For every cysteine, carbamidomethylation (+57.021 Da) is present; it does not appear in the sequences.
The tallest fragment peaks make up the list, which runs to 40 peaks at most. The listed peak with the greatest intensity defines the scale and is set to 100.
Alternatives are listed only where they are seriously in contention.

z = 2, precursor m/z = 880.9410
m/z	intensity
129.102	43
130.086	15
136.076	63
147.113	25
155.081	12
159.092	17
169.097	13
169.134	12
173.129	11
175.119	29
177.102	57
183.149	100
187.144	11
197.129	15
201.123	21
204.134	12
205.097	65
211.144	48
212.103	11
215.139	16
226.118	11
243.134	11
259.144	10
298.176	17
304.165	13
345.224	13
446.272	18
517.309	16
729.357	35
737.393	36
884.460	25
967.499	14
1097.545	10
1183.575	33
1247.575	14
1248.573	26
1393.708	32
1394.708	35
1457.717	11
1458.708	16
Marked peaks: 136.08 is Y immonium, 175.12 is y1, 177.10 is a2, 205.10 is b2, 298.18 is internal-PLS, 304.17 is b3, 345.22 is y3, 446.27 is y4, 517.31 is y5, 729.36 is y13++, 737.39 is y7, 884.46 is y8, 967.50 is y9-CH4SO, 1183.58 is y11-CH4SO, 1247.58 is y11, 1393.71 is y13-CH4SO, 1394.71 is y13-CH4SO iso1, 1457.72 is y13
Proposed sequence: GFVPLSEM(ox)FGYATGLR 99%
Molecular formula: C81H121N19O23S
Monoisotopic mass: 1759.8603 Da
Mass error: +4.0 ppm
Intensity explained: 53%
Bond coverage: 9 of 15
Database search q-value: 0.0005
Source protein: Elongation factor G (fusA, A0A8D5A2A3)
Protein positions: 642-657
Precursor neutral mass: 1759.867 Da

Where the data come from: The proteins underwent trypsin digestion. Fragmentation by HCD; spectra measured on Q Exactive.